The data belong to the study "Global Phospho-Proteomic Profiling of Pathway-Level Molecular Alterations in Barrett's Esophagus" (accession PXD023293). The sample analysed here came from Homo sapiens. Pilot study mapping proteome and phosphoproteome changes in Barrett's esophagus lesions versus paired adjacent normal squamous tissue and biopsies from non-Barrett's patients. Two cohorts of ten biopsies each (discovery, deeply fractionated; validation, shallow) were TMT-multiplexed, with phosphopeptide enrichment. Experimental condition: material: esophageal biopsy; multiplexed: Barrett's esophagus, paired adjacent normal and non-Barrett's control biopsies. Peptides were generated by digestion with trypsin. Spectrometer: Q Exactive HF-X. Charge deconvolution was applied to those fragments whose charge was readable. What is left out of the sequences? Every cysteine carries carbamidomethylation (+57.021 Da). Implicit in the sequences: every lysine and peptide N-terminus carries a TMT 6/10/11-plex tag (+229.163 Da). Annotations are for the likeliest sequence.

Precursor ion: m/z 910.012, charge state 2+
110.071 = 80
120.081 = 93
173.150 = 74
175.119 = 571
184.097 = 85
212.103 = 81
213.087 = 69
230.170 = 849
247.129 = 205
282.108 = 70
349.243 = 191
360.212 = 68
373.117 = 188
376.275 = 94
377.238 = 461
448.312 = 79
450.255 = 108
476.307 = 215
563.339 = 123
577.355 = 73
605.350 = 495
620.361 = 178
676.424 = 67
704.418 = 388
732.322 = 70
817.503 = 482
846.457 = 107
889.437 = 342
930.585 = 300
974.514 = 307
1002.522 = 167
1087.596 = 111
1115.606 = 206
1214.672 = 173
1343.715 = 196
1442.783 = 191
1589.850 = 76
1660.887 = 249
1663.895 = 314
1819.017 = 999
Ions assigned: y1 +R = 175.12, y8 = 889.44, y9 +L = 1002.52, y10 +L = 1115.61, y11 +V = 1214.67, y12 +E = 1343.72, y13 +V = 1442.78, b1 +F = 377.24, b2 +V = 476.31, b3 +E = 605.35, b4 +V = 704.42, b5 +L = 817.50, b6 +L = 930.59, a1 = 349.24, a2 = 448.31, a3 = 577.36, a4 = 676.42, p = 1819.02, int. PN = 212.10, imm F = 120.08, cleaved tag = 230.17
Leading candidate: FVEVLLPNSTLSDR
P(correct): 99%
Competing matches: none in contention
Mods: only the fixed ones
Intensity explained: 72%
Cleavages seen: 7 of 13
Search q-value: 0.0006
Protein: Sterile alpha motif domain-containing protein 9 (SAMD9, Q5K651)
Protein's organism: Homo sapiens
Observed mass: 1818.009 Da